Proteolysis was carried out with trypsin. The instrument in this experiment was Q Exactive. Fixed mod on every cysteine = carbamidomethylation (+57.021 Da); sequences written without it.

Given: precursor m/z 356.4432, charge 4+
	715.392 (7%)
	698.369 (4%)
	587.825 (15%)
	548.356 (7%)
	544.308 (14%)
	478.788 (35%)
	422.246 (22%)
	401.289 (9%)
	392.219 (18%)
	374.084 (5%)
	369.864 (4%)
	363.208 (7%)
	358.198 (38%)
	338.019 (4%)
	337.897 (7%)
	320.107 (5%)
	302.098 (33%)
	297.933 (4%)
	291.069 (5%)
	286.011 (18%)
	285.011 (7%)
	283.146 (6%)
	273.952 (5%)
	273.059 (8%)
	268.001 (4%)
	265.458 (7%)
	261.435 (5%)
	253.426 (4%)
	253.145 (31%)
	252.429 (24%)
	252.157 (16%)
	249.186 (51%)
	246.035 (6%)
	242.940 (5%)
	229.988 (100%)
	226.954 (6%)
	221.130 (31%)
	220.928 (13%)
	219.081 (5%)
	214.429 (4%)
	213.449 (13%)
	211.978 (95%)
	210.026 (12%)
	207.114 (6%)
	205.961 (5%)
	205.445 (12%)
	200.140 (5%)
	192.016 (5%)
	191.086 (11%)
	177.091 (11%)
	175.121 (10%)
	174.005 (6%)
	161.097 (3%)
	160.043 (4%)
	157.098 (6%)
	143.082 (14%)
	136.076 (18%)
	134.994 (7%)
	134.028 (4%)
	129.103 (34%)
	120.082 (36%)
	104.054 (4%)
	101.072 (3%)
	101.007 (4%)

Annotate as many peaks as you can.
y1 +R 175.12; y4^2 +ATR 252.16; y6 +PD 715.39; y6^2 358.20; y7^2 +K 422.25; y8^2 +I 478.79; y9^2 +M 544.31; y9^3 363.21; y10^2 +S 587.83; y10^3 392.22; a2 221.13; imm. M 104.05; imm. F 120.08

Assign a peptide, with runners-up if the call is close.
TFSMIKPDATRR
ID confidence: 99%

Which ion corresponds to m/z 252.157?
m/z: 252.157 | Ion: y4^2 | Description: the last 4 residues (ATRR), charge 2+

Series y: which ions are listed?
y1, y4, y6, y7, y8, y9 and y10.

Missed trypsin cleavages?
Cleavage was missed after R11, for a total of 1.